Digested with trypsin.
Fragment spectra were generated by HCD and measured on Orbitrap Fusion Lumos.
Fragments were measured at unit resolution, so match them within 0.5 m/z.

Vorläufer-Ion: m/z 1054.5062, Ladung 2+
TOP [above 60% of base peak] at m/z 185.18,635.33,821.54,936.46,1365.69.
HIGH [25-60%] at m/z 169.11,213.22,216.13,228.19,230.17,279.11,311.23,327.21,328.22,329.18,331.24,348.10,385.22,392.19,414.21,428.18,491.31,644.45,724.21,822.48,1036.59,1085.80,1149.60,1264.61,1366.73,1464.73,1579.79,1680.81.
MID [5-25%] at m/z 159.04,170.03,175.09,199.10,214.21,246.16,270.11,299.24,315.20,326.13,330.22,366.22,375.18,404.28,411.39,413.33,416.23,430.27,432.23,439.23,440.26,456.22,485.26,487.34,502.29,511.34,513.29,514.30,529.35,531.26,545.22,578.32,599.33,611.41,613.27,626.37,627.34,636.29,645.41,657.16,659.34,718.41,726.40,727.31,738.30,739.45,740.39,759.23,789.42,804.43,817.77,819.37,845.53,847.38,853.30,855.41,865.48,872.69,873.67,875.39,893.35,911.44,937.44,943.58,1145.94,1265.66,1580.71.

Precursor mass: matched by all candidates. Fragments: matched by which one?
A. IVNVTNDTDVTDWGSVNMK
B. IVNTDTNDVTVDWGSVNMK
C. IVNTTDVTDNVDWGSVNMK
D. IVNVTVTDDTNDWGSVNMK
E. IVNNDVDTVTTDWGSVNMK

C fits best.

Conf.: 0.99
Explained peaks:
y3 392.19
y4 491.31
y5 578.32
y6 635.33
y7 821.54
y8 936.46
y10 1149.60
y11 1264.61
y12 1365.69
y13 1464.73
y14 1579.79
y15 1680.81
b2 213.22
b3 327.21
b4 428.18
b5 529.35
b6 644.45
y3-NH3 375.18
y7-NH3 804.43
b5-H2O 511.34
b6-H2O 626.37
b6-NH3 627.34
b7-NH3 726.40
a2 185.18
a3 299.24
imm W 159.04
y6+i 636.29
b6+i 645.41
y7+i 822.48
y8+i 937.44
y11+i 1265.66
y12+i 1366.73
y14+i 1580.71